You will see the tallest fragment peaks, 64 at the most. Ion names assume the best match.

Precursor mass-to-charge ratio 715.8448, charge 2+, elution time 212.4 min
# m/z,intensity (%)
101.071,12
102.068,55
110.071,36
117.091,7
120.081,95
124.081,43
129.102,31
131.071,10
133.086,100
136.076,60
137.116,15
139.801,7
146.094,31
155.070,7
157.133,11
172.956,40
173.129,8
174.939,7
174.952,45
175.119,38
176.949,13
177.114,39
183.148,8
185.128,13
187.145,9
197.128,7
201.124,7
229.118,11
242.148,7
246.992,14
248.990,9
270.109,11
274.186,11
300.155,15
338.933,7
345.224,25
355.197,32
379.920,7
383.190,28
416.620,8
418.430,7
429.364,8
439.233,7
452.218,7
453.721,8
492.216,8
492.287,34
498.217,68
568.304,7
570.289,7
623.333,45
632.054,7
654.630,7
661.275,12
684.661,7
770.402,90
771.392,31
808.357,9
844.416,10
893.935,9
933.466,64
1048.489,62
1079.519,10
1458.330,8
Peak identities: 120.081 immonium F; 770.402 y6; 498.217 b5; 933.466 y7; 1048.489 y8; 136.076 immonium Y; 623.333 y5; 175.119 y1; 492.287 y4; 355.197 a4; 383.190 b4; 345.224 y3; 300.155 ALD internal; 185.128 AL internal; 661.275 b6; 101.071 immonium Q; 229.118 LD internal; 270.109 b3; 274.186 y2; 157.133 AL-CO internal; 808.357 b7; 201.124 LD-CO internal
Match: (pyro)-QSALDYFMFAVR, very high
Modified residues: cyclisation to pyroglutamate on the N-terminus; Error: +3.5 ppm; Intensity explained: 51%; Bond coverage: 9 of 11; Protein match: Opioid growth factor receptor (OGFR, Q9NZT2); Protein positions: 251-262; Organism: Homo sapiens; Stretches of unproven order: Q1-A3

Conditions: The sample originates from Homo sapiens. Conditions of this sample: material: prostate tissue (FFPE radical prostatectomy); extract: whole cell protein extract, SAX fractionated; method: Super-SILAC spike-in reference, Q Exactive. Enzymatic digestion was performed using trypsin. Fragmentation by HCD.